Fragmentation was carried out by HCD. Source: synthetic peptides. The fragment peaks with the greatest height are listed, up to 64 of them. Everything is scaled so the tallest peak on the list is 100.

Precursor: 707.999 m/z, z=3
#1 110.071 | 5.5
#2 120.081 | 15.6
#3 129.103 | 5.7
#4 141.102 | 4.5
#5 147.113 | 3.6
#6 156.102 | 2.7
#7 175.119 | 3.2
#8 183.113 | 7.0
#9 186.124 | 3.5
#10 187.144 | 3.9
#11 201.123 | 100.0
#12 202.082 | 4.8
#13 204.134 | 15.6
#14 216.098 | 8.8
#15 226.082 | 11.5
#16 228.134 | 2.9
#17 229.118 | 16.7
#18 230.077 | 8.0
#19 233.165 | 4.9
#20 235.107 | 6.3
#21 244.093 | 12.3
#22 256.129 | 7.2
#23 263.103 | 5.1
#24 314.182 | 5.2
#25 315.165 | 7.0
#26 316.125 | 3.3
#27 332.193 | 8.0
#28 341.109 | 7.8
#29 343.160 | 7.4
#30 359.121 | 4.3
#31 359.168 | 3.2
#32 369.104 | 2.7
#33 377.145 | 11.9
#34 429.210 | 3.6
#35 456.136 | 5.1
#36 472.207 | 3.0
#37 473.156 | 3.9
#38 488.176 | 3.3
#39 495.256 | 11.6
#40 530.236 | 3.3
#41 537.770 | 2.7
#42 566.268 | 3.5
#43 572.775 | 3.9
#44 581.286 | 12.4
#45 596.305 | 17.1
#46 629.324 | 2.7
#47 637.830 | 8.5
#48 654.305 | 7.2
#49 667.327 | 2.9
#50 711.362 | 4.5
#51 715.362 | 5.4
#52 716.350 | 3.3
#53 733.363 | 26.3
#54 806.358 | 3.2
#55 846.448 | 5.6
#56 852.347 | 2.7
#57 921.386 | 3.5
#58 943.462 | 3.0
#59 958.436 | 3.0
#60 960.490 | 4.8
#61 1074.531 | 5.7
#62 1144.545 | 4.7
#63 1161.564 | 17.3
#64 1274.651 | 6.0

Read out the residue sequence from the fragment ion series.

Neutral precursor mass: 2120.975 Da, from m/z 707.999 at charge 3+.

y ladder from the C-terminus, baseline water + proton = 19.018:
y1 147.113: +128.095 = K
y2 204.134: +57.021 = G
y3 332.193: +128.059 = Q
y4 495.256: +163.063 = Y
y5 596.305: +101.049 = T
y6 733.363: +137.058 = H
y7 846.448: +113.085 = L/I
y8 960.490: +114.042 = N
y9 1074.531: +114.041 = N
y10 1161.564: +87.033 = S
y11 1274.651: +113.087 = L/I
Spacing between the final y ion and MH+: 847.33 = an unread stretch

b ions read from the N-terminal end; the starting point is a proton (1.007):
b2 229.118: +228.111 = possibly D + L/I, or E + V, or M + P
b3 343.160: +114.042 = N
b4 472.207: +129.047 = E

The complement of y 1274.651 lies 376.13 from b 472.207: an unread stretch

What the steps support is [gap 228.111]NE[gap 376.13]LSNNLHTYQGK; they leave the rest open. Read L as L or I.

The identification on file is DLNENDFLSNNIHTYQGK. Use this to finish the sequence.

DL weighs 228.111, for the gap of 228.111.
NDF weighs 376.138, for the gap of 376.13.
Calculated mass 2120.976 Da; observed 2120.975 Da.

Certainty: 0.99
Annotation:
| m/z | ion |
|---|---|
| 110.071 | immonium H |
| 120.081 | immonium F |
| 129.103 | y(1)-H2O |
| 147.113 | y(1) |
| 186.124 | y(2)-H2O |
| 201.123 | a(2) |
| 202.082 | int. SN |
| 204.134 | y(2) |
| 216.098 | int. NE-CO |
| 226.082 | int. NE-H2O |
| 228.134 | int. LN |
| 229.118 | b(2) |
| 230.077 | int. ND |
| 235.107 | int. DF-CO |
| 244.093 | int. NE |
| 263.103 | int. DF |
| 314.182 | y(3)-H2O |
| 315.165 | a(3) |
| 316.125 | int. SNN |
| 332.193 | y(3) |
| 341.109 | int. END-H2O |
| 343.160 | b(3) |
| 359.121 | int. END |
| 377.145 | int. NDF |
| 429.210 | int. LSNN |
| 472.207 | b(4) |
| 495.256 | y(4) |
| 530.236 | int. HTYQ |
| 537.770 | y(9)²⁺ |
| 572.775 | y(10)-NH3²⁺ |
| 581.286 | y(10)²⁺ |
| 596.305 | y(5) |
| 637.830 | y(11)²⁺ |
| 711.362 | y(12)²⁺ |
| 733.363 | y(6) |
| 846.448 | y(7) |
| 943.462 | y(8)-NH3 |
| 960.490 | y(8) |
| 1074.531 | y(9) |
| 1144.545 | y(10)-NH3 |
| 1161.564 | y(10) |
| 1274.651 | y(11) |